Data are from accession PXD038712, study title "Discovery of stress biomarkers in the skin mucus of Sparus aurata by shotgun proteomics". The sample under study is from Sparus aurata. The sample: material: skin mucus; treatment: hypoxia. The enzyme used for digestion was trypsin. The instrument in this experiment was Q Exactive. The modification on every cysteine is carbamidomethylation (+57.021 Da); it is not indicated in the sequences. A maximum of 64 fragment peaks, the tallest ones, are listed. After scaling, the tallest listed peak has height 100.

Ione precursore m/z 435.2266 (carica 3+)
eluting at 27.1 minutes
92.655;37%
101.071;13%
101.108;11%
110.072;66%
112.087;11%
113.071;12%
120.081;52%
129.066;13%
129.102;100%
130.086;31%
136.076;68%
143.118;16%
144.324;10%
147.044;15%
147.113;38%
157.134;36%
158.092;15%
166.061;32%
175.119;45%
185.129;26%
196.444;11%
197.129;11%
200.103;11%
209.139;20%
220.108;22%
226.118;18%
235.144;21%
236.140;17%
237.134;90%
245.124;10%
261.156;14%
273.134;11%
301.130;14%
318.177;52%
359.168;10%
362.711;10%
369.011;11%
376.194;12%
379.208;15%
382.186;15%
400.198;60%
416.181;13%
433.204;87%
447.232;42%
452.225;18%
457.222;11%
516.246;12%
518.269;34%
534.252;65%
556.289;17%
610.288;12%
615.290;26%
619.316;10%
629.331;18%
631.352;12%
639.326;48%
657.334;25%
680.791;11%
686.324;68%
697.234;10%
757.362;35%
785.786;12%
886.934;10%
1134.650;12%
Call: VHYVGTLTN(+0.98)GNK, probability 99%
Error: +0.9 ppm; Share of listed intensity explained: 52%; Backbone bonds with an ion: 9 of 11; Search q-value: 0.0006; Source protein: peptidylprolyl isomerase (LOC115572251, A0A671TUY9); Position in protein: 25-36; Protein's organism: Sparus aurata; Order not fixed by the main ion series: V1-H2, V4-G5
Fragment annotation:
92.655;37% = ?
101.071;13% = ?
101.108;11% = K immonium
110.072;66% = H immonium
112.087;11% = ?
113.071;12% = ?
120.081;52% = ?
129.066;13% = ?
129.102;100% = y1-H2O
130.086;31% = y1-NH3
136.076;68% = Y immonium
143.118;16% = ?
144.324;10% = ?
147.044;15% = ?
147.113;38% = y1
157.134;36% = ?
158.092;15% = ?
166.061;32% = ?
175.119;45% = ?
185.129;26% = ?
196.444;11% = ?
197.129;11% = ?
200.103;11% = ?
209.139;20% = a2
220.108;22% = ?
226.118;18% = ?
235.144;21% = ?
236.140;17% = ?
237.134;90% = b2
245.124;10% = ?
261.156;14% = y2
273.134;11% = internal-HY-CO
301.130;14% = internal-HY
318.177;52% = y3
359.168;10% = ?
362.711;10% = ?
369.011;11% = ?
376.194;12% = ?
379.208;15% = ?
382.186;15% = b3-H2O
400.198;60% = b3
416.181;13% = y4-NH3
433.204;87% = y4
447.232;42% = ?
452.225;18% = ?
457.222;11% = internal-HYVG
516.246;12% = y5-H2O
518.269;34% = ?
534.252;65% = y5
556.289;17% = b5
610.288;12% = ?
615.290;26% = ?
619.316;10% = ?
629.331;18% = y6-H2O
631.352;12% = ?
639.326;48% = b6-H2O
657.334;25% = b6
680.791;11% = ?
686.324;68% = ?
697.234;10% = ?
757.362;35% = ?
785.786;12% = ?
886.934;10% = ?
1134.650;12% = ?